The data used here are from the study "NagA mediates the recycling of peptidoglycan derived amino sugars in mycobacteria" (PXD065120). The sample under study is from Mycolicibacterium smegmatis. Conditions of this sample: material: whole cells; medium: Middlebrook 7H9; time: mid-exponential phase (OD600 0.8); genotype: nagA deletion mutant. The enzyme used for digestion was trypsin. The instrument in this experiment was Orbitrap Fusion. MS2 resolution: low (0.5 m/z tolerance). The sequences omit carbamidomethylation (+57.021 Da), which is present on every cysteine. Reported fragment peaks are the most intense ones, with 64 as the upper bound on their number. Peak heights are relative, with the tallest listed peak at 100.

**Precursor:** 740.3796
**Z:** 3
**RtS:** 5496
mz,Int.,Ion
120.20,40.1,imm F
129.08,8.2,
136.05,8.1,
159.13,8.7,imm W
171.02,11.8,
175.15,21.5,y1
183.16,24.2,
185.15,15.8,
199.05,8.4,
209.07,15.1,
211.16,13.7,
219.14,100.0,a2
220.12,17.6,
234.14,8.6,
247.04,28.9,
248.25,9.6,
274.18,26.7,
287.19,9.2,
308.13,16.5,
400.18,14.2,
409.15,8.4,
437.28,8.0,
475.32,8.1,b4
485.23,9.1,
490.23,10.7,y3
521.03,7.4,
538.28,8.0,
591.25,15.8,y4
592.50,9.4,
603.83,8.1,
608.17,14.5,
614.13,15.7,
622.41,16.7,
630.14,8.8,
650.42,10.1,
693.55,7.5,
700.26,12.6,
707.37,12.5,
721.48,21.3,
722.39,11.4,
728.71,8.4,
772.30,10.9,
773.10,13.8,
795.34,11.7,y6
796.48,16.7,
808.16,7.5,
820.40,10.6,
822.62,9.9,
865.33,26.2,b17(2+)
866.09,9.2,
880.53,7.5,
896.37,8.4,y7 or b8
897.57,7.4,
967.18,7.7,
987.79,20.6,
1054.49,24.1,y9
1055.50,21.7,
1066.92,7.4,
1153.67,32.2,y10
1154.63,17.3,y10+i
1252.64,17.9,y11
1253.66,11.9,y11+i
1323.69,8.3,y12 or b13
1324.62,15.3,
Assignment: FVIDNGIHAVVGTTGFTWER (confidence 99%)
PTMs: none
Theoretical neutral mass: 2218.1171 Da
Precursor mass error: -0.1 ppm
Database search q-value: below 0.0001